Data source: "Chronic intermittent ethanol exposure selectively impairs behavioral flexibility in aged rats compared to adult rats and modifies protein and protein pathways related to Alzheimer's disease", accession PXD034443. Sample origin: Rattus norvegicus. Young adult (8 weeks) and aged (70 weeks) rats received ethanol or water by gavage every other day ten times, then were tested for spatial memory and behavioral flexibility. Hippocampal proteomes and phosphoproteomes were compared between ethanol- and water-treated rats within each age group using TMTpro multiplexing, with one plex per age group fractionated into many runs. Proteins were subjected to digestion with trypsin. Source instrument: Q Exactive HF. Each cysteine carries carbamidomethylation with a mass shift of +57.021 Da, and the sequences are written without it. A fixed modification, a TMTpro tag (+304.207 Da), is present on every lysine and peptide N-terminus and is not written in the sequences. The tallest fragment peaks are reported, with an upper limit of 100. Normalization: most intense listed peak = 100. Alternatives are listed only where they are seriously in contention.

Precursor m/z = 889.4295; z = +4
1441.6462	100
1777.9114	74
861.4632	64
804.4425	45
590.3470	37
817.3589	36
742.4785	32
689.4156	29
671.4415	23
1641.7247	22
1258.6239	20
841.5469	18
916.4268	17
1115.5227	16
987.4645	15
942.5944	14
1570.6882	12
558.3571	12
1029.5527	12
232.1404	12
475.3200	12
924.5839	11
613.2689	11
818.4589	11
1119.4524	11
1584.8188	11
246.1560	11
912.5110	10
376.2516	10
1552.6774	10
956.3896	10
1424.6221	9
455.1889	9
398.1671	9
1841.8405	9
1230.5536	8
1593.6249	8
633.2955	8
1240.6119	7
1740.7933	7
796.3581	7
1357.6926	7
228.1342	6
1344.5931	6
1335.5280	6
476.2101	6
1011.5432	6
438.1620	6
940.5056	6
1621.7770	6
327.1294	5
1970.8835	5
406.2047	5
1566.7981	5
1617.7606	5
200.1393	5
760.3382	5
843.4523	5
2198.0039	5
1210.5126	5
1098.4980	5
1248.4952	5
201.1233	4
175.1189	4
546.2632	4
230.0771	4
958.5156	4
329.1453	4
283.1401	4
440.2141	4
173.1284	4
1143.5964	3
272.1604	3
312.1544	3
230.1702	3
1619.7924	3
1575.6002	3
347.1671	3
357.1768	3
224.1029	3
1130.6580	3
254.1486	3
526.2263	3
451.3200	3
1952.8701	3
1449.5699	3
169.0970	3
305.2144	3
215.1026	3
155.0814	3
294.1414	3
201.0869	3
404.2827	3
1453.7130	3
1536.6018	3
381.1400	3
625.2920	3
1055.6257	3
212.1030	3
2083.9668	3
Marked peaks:
175.1189 → y1
232.1404 → y2
347.1671 → y3
476.2101 → y4
613.2689 → y5
760.3382 → y6
817.3589 → y7
916.4268 → y8
987.4645 → y9
1115.5227 → y10
1230.5536 → y11
1344.5931 → y12
1441.6462 → y13
1570.6882 → y14
1641.7247 → y15
1740.7933 → y16
1841.8405 → y17
1970.8835 → y18
2083.9668 → y19
2198.0039 → y20
376.2516 → b1
475.3200 → b2
590.3470 → b3
689.4156 → b4
804.4425 → b5
861.4632 → b6
958.5156 → b7
1029.5527 → b8
1143.5964 → b9
1258.6239 → b10
1357.6926 → b11
1584.8188 → b13
1098.4980 → y10-NH3
1424.6221 → y13-NH3
1552.6774 → y14-H2O
1952.8701 → y18-H2O
843.4523 → b6-H2O
940.5056 → b7-H2O
1011.5432 → b8-H2O
1240.6119 → b10-H2O
1453.7130 → b12-H2O
1566.7981 → b13-H2O
155.0814 → internal GP
169.0970 → internal PA
173.1284 → internal TV-CO
200.1393 → internal NL-CO
201.0869 → internal AE
201.1233 → internal TV
212.1030 → internal PN
215.1026 → internal VD
228.1342 → internal NL
230.0771 → internal ND
254.1486 → internal TVA-H2O
272.1604 → internal TVA
283.1401 → internal PAN
327.1294 → internal PND
329.1453 → internal NDV
357.1768 → internal NLE
398.1671 → internal PAND
455.1889 → internal PNDQ
526.2263 → internal PNDQA
625.2920 → internal PNDQAV
305.2144 → intact tag
Call: AVDVDGPANDVNLETVAEPNDQAVGFHEN[Deamidated]GR, probability 0.98
Mods: deamidation on N29
Elemental formula: C144[13C]7H233N41[15N]2O56
Theoretical neutral mass: 3553.6882 Da
Mass error: +0.2 ppm
Intensity explained: 67%
Protein: non-specific serine/threonine protein kinase (Slk, A6JHQ8)
Location: 393-423
Order not shown by the fragments: none